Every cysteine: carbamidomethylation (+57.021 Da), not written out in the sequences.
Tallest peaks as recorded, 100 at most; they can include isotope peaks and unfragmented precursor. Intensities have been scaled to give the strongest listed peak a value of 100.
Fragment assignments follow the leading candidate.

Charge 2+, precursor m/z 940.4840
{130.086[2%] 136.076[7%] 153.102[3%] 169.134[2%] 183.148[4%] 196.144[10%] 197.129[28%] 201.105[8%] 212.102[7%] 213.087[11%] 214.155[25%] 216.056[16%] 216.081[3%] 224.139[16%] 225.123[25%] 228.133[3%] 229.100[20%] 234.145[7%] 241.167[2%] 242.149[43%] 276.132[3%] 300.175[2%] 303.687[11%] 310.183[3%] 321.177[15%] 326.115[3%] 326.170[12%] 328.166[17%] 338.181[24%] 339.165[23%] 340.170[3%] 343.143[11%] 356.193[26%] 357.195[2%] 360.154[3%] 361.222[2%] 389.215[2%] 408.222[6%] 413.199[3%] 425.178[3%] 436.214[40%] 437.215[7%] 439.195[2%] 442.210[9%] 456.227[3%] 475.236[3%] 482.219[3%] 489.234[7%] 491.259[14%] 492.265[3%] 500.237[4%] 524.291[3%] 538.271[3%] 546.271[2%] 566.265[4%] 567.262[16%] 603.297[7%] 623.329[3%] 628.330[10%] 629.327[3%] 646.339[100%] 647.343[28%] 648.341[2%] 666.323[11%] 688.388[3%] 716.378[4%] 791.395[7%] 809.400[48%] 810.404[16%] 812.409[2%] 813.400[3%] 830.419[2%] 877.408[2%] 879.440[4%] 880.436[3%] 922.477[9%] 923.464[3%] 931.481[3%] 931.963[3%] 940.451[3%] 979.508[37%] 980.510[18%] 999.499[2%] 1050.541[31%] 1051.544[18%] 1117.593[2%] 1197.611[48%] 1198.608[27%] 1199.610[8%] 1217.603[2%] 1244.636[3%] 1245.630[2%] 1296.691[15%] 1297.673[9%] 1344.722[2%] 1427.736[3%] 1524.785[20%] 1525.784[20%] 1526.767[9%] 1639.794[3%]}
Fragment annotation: y_2 +SK at 234.145 | y_3 +S at 321.177 | y_6 +PID at 646.339 | y_7 +Y at 809.400 | y_8 +I at 922.477 | y_9 +G at 979.508 | y_10 +A at 1050.541 | y_11 +F at 1197.611 | y_12 +V at 1296.691 | y_13 +M at 1427.736 | y_14 +P at 1524.785 | b_2 +QL at 242.149 | b_3 +N at 356.193 | b_7 at 830.419 | y_1-17 at 130.086 | y_6-18 at 628.330 | y_7-18 at 791.395 | b_2-18 at 224.139 | b_2-17 at 225.123 | b_3-18 at 338.181 | b_3-17 at 339.165 | b_4-17 at 436.214 | b_5-17 at 567.262 | b_6-17 at 666.323 | b_7-18 at 812.409 | b_7-17 at 813.400 | b_11-17 at 1217.603 | a_2 at 214.155 | parent-18^2 at 931.481 | parent-17^2 at 931.963 | internal PM-28 at 201.105 | internal NP at 212.102 | internal LN at 228.133 | internal PM at 229.100 | internal FAG at 276.132 | internal PID at 326.170 | internal PMV at 328.166 | internal NPM at 343.143 | internal FAGI at 389.215 | internal PIDS at 413.199 | internal NPMV at 442.210 | internal LNPM at 456.227 | internal PMVF at 475.236 | internal YPID at 489.234 | internal PIDSS at 500.237 | internal PMVFA at 546.271 | internal PMVFAG at 603.297 | imm. Y at 136.076 | b_3-17 13C at 340.170 | b_3 13C at 357.195 | b_4-17 13C at 437.215 | y_6-18 13C at 629.327 | y_6 13C at 647.343 | y_6 13C2 at 648.341 | y_7 13C at 810.404 | y_9 13C at 980.510 | y_10 13C at 1051.544 | y_11 13C at 1198.608 | y_11 13C2 at 1199.610 | y_14 13C at 1525.784
Putative peptide: QLNPMVFAGIYPIDSSK
Posterior probability: 99%
Elemental formula: C86H134N20O25S | Calculated monoisotopic mass: 1878.9550 Da | Backbone bonds with an ion: 12 of 16 | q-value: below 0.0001 | From protein: Elongation factor 4 (lepA, Q8DTF3) | Taxon: Streptococcus mutans | Observed mass: 1878.953 Da | Stretches of unproven order: Q1-L2, P12-D14, S16-K17

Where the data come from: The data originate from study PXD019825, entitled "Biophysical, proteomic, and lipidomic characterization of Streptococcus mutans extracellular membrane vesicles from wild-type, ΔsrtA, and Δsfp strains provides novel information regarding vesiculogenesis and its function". Origin (species): Streptococcus mutans serotype C. Sample conditions: material: cytoplasmic membrane; medium: Terleckyj defined medium; genotype: wild type. Digest: trypsin. Spectra were acquired on Q Exactive HF.